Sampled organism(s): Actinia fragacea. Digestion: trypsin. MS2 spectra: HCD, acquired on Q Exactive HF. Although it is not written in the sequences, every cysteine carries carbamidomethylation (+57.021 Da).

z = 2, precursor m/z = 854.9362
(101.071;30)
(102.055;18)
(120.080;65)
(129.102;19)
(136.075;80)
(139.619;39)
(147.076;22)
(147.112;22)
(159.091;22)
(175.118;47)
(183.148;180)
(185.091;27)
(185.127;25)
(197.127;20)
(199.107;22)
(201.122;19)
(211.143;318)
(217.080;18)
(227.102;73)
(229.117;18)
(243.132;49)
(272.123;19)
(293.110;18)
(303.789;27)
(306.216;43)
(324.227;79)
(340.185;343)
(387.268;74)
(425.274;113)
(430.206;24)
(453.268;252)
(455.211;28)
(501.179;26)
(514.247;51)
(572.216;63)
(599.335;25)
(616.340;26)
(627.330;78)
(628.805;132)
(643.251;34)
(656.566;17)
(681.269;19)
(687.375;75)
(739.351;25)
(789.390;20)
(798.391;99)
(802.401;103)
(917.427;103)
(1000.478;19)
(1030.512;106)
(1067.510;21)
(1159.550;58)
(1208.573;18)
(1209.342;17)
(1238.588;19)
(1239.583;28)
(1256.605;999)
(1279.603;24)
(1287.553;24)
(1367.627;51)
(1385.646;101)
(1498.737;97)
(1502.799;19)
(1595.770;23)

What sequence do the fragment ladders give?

The neutral mass is 1707.858 Da for the 2+ precursor at m/z 854.9362.

y series, read from the C-terminus, starting from water plus a proton (19.018):
y1 175.118: +156.100 = R
y3 387.268: +212.150 = possibly L/I + V
y5 616.340: +229.072 = possibly D + N
y6 687.375: +71.035 = A
y7 802.401: +115.026 = D
y8 917.427: +115.026 = D
y9 1030.512: +113.085 = L/I
y10 1159.550: +129.038 = E
y11 1256.605: +97.055 = P
y12 1385.646: +129.041 = E
y13 1498.737: +113.091 = L/I
y14 1595.770: +97.033 = P
Last y -> MH+ (whole peptide): 113.10 = L/I

b series, N-terminal end first, starting from the mass of a proton (1.007):
b2 211.143: +210.136 = possibly L/I + P
b3 324.227: +113.084 = L/I
b4 453.268: +129.041 = E

That gives LPLEPELDDA(229.072 Da)(212.150 Da)R; these steps do not settle the rest. L is written for L/I.

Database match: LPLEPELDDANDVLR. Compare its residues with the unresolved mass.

ND weighs 229.070, for the gap of 229.072.
VL weighs 212.152, for the gap of 212.150.
The whole peptide comes to 1707.868 Da, against 1707.858 measured.

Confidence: 99%
Assignments:
y1 175.118
y3 387.268
y5 616.340
y6 687.375
y7 802.401
y8 917.427
y9 1030.512
y10 1159.550
y11 1256.605
y11^2 628.805
y12 1385.646
y13 1498.737
y14 1595.770
y14^2 798.391
b2 211.143
b3 324.227
b4 453.268
y11-H2O 1238.588
y11-NH3 1239.583
y12-H2O 1367.627
y14-H2O^2 789.390
b3-H2O 306.216
a2 183.148
a4 425.274
internal EP-CO 199.107
internal LD-CO 201.122
internal EP 227.102
internal LD 229.117
internal LE 243.132
internal PLE 340.185
internal PELD 455.211
imm E 102.055